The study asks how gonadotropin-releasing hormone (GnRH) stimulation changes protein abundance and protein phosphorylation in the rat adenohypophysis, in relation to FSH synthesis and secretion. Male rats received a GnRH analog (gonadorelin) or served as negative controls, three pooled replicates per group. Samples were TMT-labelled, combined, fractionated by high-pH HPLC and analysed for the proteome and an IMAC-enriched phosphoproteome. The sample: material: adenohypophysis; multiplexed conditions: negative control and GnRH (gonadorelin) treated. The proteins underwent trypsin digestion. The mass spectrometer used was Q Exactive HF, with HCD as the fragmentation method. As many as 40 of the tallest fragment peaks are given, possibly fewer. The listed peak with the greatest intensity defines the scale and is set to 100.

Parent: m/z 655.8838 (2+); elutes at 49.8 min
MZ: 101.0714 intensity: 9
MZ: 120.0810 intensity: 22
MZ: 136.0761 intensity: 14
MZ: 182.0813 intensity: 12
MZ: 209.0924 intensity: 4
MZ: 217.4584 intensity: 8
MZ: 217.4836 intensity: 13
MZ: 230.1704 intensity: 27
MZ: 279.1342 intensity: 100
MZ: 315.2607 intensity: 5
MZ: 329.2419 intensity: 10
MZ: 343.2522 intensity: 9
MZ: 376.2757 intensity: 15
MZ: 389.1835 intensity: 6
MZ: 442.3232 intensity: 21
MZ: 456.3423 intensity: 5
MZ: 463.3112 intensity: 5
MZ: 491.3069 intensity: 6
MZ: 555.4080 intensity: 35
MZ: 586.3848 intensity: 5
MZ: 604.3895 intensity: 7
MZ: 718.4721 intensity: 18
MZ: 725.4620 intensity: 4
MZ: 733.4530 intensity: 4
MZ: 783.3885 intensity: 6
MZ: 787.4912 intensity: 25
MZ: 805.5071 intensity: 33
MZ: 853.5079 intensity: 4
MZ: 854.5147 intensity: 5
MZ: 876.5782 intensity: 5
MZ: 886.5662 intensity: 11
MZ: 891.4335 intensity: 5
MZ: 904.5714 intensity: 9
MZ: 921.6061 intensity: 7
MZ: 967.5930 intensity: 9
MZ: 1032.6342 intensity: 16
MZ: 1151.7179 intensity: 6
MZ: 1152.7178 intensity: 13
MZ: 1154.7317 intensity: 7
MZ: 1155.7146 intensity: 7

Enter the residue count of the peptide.
Residue count: 9.

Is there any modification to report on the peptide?
Yes, it has a TMT 6/10/11-plex tag on the N-terminus.

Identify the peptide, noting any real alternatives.
[+229.1629]-VLIYSVQPY
Confidence: very strong

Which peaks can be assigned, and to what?
y1: 182.08
y2: 279.13
b1: 329.24
b2: 442.32
b3: 555.41
b4: 718.47
b5: 805.51
b6: 904.57
b7: 1032.63
y3-H2O: 389.18
b5-H2O: 787.49
b6-H2O: 886.57
a6: 876.58
imm(Q): 101.07
imm(Y): 136.08
tag ion: 230.17

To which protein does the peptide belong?
Signal transducer and activator of transcription (Stat2, Q5XI26), residues 623 to 631 (shared; other genes: 1).

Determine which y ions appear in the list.
y1 and y2.